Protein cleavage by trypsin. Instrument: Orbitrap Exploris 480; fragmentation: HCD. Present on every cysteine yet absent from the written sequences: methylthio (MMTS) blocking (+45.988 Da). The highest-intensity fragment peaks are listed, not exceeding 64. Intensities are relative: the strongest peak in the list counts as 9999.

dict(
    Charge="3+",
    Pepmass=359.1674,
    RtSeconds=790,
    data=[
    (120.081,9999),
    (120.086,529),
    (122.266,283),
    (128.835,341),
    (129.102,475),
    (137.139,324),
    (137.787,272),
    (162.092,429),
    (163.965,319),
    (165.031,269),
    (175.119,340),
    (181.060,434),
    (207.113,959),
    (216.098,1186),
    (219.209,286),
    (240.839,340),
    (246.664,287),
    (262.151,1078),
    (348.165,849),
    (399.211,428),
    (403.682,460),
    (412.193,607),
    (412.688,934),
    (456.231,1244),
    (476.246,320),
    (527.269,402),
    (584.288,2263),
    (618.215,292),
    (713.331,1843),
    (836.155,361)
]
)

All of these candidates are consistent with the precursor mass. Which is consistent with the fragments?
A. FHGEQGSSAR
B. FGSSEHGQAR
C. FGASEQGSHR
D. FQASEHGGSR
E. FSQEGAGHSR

The answer is E.

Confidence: 99%
Marked peaks: immonium F (120.08) | y6 (584.29) | y7 (713.33) | y4 (456.23) | int. SQ (216.10) | y2 (262.15) | a2 (207.11) | y8-NH3++ (412.69) | y7-H2O++ (348.17) | y8-H2O++ (412.19) | y3 (399.21) | y5 (527.27) | y1 (175.12)